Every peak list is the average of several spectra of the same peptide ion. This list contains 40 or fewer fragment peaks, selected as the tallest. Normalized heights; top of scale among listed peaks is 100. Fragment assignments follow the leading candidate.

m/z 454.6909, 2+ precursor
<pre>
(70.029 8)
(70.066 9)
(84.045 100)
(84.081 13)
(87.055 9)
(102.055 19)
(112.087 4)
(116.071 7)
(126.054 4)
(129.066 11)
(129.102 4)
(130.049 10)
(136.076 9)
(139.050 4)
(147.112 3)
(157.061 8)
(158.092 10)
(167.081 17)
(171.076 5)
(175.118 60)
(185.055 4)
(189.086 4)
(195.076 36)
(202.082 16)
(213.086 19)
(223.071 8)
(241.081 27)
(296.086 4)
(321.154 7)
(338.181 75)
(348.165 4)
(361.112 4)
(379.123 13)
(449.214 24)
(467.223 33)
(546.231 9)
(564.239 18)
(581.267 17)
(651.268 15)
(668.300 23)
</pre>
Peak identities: 175.12 (y1+) | 338.18 (y2+) | 467.22 (y3+) | 581.27 (y4+) | 668.30 (y5+) | 241.08 (b2+) | 158.09 (y1-NH3+) | 321.15 (y2-NH3+) | 449.21 (y3-H2O+) | 564.24 (y4-NH3+) | 651.27 (y5-NH3+) | 223.07 (b2-H2O+) | 84.05 (a1+) | 213.09 (a2+) | 202.08 (internal-SN) | 87.06 (Imm-N) | 102.06 (Imm-E) | 112.09 (Imm-R-NH3) | 136.08 (Imm-Y)
Proposed peptide: Q[-17.0265]ESNEYR
Confidence: 0.99
Modified residues: cyclisation to pyroglutamate on Q1
Chemical formula: C37H53N11O16
Calculated monoisotopic mass: 907.3672 Da
Matched intensity: 73%
Backbone bonds with an ion: 5 of 6
Source protein: Vimentin (Vim, P20152)
Taxon: Mus musculus

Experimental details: The analysed material came from Mus musculus. Fragmentation by HCD.